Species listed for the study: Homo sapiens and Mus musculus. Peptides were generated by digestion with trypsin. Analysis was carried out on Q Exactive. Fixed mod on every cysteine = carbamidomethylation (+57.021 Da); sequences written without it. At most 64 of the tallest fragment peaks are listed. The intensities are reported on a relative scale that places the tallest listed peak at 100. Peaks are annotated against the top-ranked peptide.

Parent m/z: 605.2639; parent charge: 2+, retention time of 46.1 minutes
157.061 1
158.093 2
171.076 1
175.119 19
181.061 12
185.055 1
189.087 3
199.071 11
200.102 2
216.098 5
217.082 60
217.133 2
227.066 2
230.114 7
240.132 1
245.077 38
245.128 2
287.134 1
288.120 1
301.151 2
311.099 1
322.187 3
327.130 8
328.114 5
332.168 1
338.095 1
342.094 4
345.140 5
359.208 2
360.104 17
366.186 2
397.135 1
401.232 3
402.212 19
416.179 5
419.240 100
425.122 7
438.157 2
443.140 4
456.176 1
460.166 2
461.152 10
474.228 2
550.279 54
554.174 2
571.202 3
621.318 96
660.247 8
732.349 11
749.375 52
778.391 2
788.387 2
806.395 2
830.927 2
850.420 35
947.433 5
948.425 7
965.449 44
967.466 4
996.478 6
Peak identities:
y1-NH3	158.093
y1	175.119
internal QA	200.102
a2	217.082
internal PF-CO	217.133
b2-H2O	227.066
internal TQ	230.114
b2	245.077
internal PF	245.128
internal TQA	301.151
y2	322.187
internal DTQ-H2O	327.130
b3-H2O	342.094
internal DTQ	345.140
b3	360.104
y3-H2O	401.232
y3-NH3	402.212
internal DTQA	416.179
y3	419.240
b4-H2O	443.140
b4	461.152
y8-H2O^2	474.228
y4	550.279
b5-H2O	571.202
y5	621.318
b6	660.247
y6-NH3	732.349
y6	749.375
y7	850.420
y8-H2O	947.433
y8-NH3	948.425
y8	965.449
Ranked matches:
* DEDTQAMPFR (prob. 99%)
PTMs: none; Calculated monoisotopic mass: 1208.5132 Da; Backbone bonds with an ion: 8 of 9; Protein's organism: Gallus gallus